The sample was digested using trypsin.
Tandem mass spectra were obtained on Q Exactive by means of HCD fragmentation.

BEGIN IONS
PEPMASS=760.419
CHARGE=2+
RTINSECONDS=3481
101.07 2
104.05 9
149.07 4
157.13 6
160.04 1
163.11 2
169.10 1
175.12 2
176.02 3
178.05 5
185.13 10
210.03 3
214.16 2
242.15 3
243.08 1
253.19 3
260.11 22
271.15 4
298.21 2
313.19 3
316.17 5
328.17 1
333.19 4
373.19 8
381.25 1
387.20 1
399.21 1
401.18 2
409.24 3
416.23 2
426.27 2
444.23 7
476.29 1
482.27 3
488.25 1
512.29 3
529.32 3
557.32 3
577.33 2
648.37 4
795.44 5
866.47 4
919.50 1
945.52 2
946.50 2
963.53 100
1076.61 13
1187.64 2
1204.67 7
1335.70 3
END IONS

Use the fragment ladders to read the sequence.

For the precursor at m/z 760.419 in charge state 2+, the neutral mass is 1518.823 Da.

Take water plus a proton (19.018) as the start and read the y series from the C-terminus:
y1 175.12: +156.10 = R
y(n) 476.29: +301.17 = an unread stretch
y(n) 577.33: +101.04 = T
y(n) 648.37: +71.04 = A
y(n) 795.44: +147.07 = F
y(n) 866.47: +71.03 = A
y(n) 963.53: +97.06 = P
y(n) 1076.61: +113.08 = L/I
y(n) 1204.67: +128.06 = Q
y(n) 1335.70: +131.03 = M
Beyond the last y ion, up to the whole peptide (MH+): 184.13 = possibly A + L/I (order not shown)

b-ion ladder, read starting at the N-terminus, from a single proton (1.007):
b2 185.13: +184.12 = possibly A + L/I (order not shown)
b3 316.17: +131.04 = M
b4 444.23: +128.06 = Q
b5 557.32: +113.09 = L/I

These steps get as far as [184.12 Da]MQLPAFAT[301.17 Da]R, leaving the gaps open. Leu and Ile weigh the same, so both are written L.

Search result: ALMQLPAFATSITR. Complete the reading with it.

The gap of 184.12 is AL, calculated 184.121.
The gap of 301.17 is SIT, calculated 301.164.
The peptide's calculated mass is 1518.823 Da.

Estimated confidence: 0.99
Marked peaks: 101.07 -> immonium Q, 104.05 -> immonium M, 157.13 -> a(2)+, 169.10 -> internal PA, 175.12 -> y(1)+, 185.13 -> b(2)+, 214.16 -> internal QL-CO, 242.15 -> internal QL, 260.11 -> internal MQ, 316.17 -> b(3)+, 373.19 -> internal LMQ, 387.20 -> internal PAFA, 416.23 -> a(4)+, 444.23 -> b(4)+, 476.29 -> y(4)+, 482.27 -> y(9)++, 488.25 -> internal PAFAT, 529.32 -> a(5)+, 557.32 -> b(5)+, 577.33 -> y(5)+, 648.37 -> y(6)+, 795.44 -> y(7)+, 866.47 -> y(8)+, 945.52 -> y(9)-H2O+, 946.50 -> y(9)-NH3+, 963.53 -> y(9)+, 1076.61 -> y(10)+, 1187.64 -> y(11)-NH3+, 1204.67 -> y(11)+, 1335.70 -> y(12)+